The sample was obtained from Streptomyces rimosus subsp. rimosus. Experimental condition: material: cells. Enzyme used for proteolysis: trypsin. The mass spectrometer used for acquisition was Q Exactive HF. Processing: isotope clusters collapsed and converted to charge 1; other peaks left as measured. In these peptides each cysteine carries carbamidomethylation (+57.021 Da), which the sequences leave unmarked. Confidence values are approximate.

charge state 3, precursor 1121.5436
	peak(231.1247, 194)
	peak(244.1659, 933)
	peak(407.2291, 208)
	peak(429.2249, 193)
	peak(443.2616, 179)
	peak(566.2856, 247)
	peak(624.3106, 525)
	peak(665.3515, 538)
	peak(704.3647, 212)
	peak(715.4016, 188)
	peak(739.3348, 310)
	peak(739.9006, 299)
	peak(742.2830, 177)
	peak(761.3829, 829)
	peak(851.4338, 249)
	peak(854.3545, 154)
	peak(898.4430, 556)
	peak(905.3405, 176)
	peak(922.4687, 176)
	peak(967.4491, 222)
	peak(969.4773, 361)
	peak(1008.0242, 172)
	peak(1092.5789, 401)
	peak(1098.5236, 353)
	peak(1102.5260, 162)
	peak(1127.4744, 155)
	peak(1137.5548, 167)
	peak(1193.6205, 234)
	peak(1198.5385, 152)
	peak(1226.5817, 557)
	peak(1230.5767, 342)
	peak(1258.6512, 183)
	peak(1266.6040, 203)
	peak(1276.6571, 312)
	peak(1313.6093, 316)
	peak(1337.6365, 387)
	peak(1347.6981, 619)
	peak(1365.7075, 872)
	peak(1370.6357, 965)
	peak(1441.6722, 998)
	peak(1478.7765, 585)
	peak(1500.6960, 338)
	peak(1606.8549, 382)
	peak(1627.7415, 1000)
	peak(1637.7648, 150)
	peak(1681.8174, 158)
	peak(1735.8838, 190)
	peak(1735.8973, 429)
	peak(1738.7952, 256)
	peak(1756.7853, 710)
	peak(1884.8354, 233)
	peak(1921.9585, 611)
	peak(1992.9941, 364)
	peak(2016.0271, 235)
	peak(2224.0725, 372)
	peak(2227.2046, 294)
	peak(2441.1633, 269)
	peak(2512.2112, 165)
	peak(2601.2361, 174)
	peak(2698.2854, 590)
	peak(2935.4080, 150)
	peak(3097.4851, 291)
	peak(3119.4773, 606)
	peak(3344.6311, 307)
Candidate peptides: {"KHYHVWAGLTTALQEGEAGSGAEAHGPEAYPK": "99%"}
Mods: none
Monoisotopic mass: 3361.6116 Da
Mass error: -0.8 ppm
Backbone bonds with an ion: 23 of 31
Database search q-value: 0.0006
From protein: Demethylspheroidene O-methyltransferase (crtF1, A0ABY3YU44)
Position in protein: 109-140
Protein's organism: Streptomyces rimosus
What each peak is: y17 (1627.7415), y15 (1441.6722), y14 (1370.6357), y2 (244.1659), b12 (1365.7075), y7 (761.3829), y18 (1756.7853), b12-H2O (1347.6981), b17 (1921.9585), b30 (3119.4773), y27 (2698.2854), b13 (1478.7765), y12 (1226.5817), y8 (898.4430), b5 (665.3515), b15 (1735.8973), b9 (1092.5789), b14 (1606.8549), b18 (1992.9941), y9 (969.4773), y10 (1098.5236), y13 (1313.6093), b11-H2O (1276.6571), b13^2 (739.9006), y30 (3097.4851), y25 (2441.1633), b6 (851.4338), b4 (566.2856), b10 (1193.6205), y19 (1884.8354), y6 (704.3647), y3 (407.2291), y4-NH3^2 (231.1247), b3 (429.2249), b7 (922.4687), y26 (2512.2112), prec^2 (1681.8174)